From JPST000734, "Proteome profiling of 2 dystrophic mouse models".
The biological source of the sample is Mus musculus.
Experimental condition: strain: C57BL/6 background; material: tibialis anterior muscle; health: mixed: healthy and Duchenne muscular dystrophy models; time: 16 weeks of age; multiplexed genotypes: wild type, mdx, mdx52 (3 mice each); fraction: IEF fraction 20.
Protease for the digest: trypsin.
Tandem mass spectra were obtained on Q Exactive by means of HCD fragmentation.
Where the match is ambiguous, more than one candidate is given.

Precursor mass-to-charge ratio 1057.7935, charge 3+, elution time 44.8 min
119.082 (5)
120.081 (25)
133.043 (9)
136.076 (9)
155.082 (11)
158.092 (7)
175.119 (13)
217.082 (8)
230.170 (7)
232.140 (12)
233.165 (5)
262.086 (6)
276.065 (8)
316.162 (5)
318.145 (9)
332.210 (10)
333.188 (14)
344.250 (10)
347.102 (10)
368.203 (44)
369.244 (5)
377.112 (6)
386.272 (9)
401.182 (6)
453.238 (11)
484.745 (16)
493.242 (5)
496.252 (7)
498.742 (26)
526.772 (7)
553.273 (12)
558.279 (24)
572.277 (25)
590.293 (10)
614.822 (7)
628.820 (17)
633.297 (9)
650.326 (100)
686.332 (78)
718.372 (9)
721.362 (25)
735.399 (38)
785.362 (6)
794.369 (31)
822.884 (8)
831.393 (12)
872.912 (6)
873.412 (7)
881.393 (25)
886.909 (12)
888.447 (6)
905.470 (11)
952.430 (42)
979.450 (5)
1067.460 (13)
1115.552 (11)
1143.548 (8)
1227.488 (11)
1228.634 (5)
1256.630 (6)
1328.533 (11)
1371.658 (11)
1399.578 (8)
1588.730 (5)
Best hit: (+229.16)-RFSDTC(+57.02)FLDTDGQATC(+57.02)DAC(+57.02)APGYTGR 99%
Molecular formula: C128[13C]4H200N37[15N]O47S3
Mass error: -3.4 ppm
Protein: Basement membrane-specific heparan sulfate proteoglycan core protein (Hspg2, Q05793)
Position in protein: 824-849
Taxon: Mus musculus
Precursor neutral mass: 3170.359 Da
Order taken from the database: F2-D4, T5-C6, T10-D11
What each peak is:
175.119: y1
232.140: y2
333.188: y3
496.252: y4
553.273: y5
650.326: y6
721.362: y7
881.393: y8
952.430: y9
1067.460: y10
1227.488: y11
1328.533: y12
1399.578: y13
386.272: b1
735.399: b4
368.203: b4++
498.742: b6++
1143.548: b7
572.277: b7++
1256.630: b8
628.820: b8++
1371.658: b9
686.332: b9++
794.369: b11++
822.884: b12++
886.909: b13++
158.092: y1-NH3
316.162: y3-NH3
633.297: y6-NH3
718.372: b4-NH3
979.450: b6-NH3
785.362: b11-H2O++
1115.552: a7
1228.634: a8
155.082: internal PG
217.082: internal DT
262.086: internal TC(+57.02)
276.065: internal C(+57.02)D
318.145: internal PGY
347.102: internal C(+57.02)DA
377.112: internal DTC(+57.02)
120.081: immonium F
133.043: immonium C(cam)
136.076: immonium Y
230.170: intact tag